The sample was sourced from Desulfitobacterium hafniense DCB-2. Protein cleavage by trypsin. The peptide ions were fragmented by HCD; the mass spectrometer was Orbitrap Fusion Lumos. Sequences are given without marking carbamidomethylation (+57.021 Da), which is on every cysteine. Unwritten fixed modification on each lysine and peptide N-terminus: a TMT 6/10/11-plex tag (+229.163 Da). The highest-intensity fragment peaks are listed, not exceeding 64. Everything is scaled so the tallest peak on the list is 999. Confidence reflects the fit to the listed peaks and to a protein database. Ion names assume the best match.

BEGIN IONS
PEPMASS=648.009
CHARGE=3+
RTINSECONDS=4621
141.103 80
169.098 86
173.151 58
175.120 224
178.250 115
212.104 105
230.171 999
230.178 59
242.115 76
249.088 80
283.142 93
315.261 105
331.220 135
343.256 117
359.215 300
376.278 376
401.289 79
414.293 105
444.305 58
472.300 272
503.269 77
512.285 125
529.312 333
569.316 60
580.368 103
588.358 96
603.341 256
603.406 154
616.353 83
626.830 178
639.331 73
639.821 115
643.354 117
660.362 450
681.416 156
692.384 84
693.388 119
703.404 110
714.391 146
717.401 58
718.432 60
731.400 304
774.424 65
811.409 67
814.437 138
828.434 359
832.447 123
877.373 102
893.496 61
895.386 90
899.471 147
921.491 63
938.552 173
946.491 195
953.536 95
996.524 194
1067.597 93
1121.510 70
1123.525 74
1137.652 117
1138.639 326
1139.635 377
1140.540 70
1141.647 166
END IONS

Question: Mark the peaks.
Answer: 175.120: y1; 529.312: y5; 643.354: y6; 714.391: y7; 828.434: y8; 899.471: y9; 996.524: y10; 359.215: b1; 472.300: b2; 603.341: b3; 660.362: b4; 731.400: b5; 832.447: b6; 946.491: b7; 512.285: y5-NH3; 811.409: y8-NH3; 814.437: b6-H2O; 331.220: a1; 444.305: a2; 703.404: a5; 242.115: PGS internal; 283.142: NPA internal; 230.171: cleaved tag

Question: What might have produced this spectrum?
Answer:
  ELMGATNPANANPGSIR [secure, 99%]
Another precursor seems to contribute: ESGLTGFK [z=2] - 376.278: y1; 503.269: b3; 580.368: y3; 616.353: b4; 681.416: y4; 717.401: b5; 774.424: b6; 921.491: b7; 938.552: y7